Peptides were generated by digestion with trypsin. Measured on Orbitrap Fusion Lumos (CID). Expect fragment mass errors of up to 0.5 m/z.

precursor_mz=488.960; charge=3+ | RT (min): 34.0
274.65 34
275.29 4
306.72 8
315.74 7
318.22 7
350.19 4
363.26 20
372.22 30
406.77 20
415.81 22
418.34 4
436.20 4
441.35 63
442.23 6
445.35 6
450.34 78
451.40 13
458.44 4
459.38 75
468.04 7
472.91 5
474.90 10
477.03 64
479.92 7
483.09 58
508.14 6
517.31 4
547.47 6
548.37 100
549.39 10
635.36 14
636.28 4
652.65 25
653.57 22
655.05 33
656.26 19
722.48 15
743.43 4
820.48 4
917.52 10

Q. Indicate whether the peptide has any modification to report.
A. Yes. Modification list: a TMTpro tag on the N-terminus and a TMTpro tag on K8.

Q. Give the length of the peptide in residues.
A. 8 residues in total.

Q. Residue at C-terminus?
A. Lysine, symbol K.

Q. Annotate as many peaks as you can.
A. [(548.37, "y2 +PK[TMTpro]"), (274.65, "y2++"), (635.36, "y3 +S"), (318.22, "y3++"), (722.48, "y4 +S"), (418.34, "y5++ +L"), (315.74, "b3++ +[TMTpro]-HST"), (743.43, "b4 +L"), (372.22, "b4++"), (415.81, "b5++ +S"), (917.52, "b6 +S"), (459.38, "b6++"), (363.26, "b4-H2O++"), (406.77, "b5-H2O++"), (450.34, "b6-H2O++"), (483.09, "prec-H2O+++"), (549.39, "y2 isotope"), (636.28, "y3 isotope")]

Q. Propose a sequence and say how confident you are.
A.
1. [TMTpro]-HSTLSSPK[TMTpro] (confidence 99%)

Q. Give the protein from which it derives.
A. Pleckstrin homology domain-containing family A member 5 (PLEKHA5, Q9HAU0), residues 521 to 528.

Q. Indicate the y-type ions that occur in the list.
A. y2, y3, y4 and y5.